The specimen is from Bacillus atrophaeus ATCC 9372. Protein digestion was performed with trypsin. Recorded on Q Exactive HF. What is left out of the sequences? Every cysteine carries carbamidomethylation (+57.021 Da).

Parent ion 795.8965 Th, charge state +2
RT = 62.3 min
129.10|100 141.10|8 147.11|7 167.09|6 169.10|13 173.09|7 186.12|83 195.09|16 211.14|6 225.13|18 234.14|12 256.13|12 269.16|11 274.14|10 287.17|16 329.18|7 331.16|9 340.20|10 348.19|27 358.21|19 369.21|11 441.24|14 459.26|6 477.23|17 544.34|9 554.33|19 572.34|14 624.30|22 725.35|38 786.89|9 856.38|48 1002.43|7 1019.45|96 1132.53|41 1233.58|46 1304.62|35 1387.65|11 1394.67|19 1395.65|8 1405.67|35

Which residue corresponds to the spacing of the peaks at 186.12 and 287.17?
The gap comes to 101.05. The residue that fits is threonine (T), residue mass 101.05.

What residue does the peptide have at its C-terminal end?
The residue is lysine (K).

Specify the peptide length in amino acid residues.
A total of 14 residues.

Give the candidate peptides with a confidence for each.
GKTATIYMTFENSK (prob. 0.99)

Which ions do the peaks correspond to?
mz,ion
147.11,y1+ +K
234.14,y2+ +S
348.19,y3+ +N
477.23,y4+ +E
624.30,y5+ +F
725.35,y6+ +T
856.38,y7+ +M
1019.45,y8+ +Y
1132.53,y9+ +I
1233.58,y10+ +T
1304.62,y11+ +A
1405.67,y12+ +T
186.12,b2+ +GK
287.17,b3+ +T
358.21,b4+ +A
572.34,b6+ +TI
129.10,y1-H2O+
331.16,y3-NH3+
1002.43,y8-NH3+
1387.65,y12-H2O+
169.10,b2-NH3+
269.16,b3-H2O+
340.20,b4-H2O+
441.24,b5-H2O+
554.33,b6-H2O+
786.89,p-H2O++
173.09,int. TA
256.13,int. TAT-H2O
274.14,int. TAT

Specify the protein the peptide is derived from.
Spore coat protein GerQ (BATR1942_16855, A0ABM5M289), residues 110 to 123.

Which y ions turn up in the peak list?
y1, y2, y3, y4, y5, y6, y7, y8, y9, y10, y11 and y12.

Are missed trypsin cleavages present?
It contains 1, located after K2.

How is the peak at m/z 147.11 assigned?
The identity of the m/z 147.11 peak is y1+: the last residue (K), charge 1+.